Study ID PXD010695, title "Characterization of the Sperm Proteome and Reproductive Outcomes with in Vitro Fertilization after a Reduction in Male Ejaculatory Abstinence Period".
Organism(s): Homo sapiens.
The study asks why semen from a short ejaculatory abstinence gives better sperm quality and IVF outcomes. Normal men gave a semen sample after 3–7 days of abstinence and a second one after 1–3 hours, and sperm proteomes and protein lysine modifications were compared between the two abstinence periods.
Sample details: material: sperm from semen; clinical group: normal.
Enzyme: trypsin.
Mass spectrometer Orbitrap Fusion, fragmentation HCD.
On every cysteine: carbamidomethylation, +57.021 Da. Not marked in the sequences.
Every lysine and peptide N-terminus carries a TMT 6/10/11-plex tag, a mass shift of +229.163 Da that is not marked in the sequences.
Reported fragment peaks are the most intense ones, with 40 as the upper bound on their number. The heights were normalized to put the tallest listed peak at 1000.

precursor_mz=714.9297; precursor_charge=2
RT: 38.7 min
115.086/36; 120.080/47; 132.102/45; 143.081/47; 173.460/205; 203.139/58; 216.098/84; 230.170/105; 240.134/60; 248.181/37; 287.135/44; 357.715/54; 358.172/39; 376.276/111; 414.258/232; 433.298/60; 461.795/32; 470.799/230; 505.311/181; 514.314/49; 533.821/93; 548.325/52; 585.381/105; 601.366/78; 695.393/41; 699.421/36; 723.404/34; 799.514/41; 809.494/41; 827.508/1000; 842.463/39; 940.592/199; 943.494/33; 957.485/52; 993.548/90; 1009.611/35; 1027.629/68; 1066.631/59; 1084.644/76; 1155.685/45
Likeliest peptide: ELIEIISGAAAL, 99%
Chemical formula: C62[13C]4H114N13[15N]O20 | Calculated mass: 1427.8438 Da | Mass error: +0.7 ppm | Share of listed intensity explained: 53% | Protein: ATP synthase F(1) complex subunit gamma, mitochondrial (ATP5F1C, P36542) | Neutral mass: 1427.845 Da | Stretches of unproven order: E1-I3, E4-I5
Peak labels:
132.102	y1
203.139	y2
585.381	b3
827.508	b5
940.592	b6
1027.629	b7
1084.644	b8
1155.685	b9
809.494	b5-18
1009.611	b7-18
1066.631	b8-18
799.514	a5
115.086	int. AA-28
143.081	int. AA
216.098	int. SGA
287.135	int. SGAA
230.170	intact tag